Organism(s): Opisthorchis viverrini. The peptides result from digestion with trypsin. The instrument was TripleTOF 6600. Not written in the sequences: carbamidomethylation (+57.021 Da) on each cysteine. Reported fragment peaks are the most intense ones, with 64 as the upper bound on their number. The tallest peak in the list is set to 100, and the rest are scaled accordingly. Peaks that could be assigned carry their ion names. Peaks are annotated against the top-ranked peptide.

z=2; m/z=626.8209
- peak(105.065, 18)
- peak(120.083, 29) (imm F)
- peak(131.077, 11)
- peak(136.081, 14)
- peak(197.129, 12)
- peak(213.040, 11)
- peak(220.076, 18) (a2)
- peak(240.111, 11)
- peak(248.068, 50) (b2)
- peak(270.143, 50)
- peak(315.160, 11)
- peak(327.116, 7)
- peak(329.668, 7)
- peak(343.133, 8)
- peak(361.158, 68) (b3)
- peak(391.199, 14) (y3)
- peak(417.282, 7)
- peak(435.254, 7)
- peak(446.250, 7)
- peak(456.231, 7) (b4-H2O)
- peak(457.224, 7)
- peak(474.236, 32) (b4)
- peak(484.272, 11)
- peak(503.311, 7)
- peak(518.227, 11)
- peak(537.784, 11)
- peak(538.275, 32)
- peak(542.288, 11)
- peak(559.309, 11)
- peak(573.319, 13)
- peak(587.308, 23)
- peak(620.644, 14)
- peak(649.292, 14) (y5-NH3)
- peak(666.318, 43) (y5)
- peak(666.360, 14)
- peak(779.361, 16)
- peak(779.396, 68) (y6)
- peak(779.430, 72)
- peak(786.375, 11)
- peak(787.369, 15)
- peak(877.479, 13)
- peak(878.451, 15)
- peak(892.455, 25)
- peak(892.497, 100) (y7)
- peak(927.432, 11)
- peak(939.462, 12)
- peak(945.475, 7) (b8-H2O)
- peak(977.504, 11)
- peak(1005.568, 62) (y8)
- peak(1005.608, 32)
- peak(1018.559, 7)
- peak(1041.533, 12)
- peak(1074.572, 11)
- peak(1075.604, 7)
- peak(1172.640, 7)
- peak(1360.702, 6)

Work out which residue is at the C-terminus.
Arginine, symbol R.

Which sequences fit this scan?
SCLLLQFTDR
ID confidence: 0.99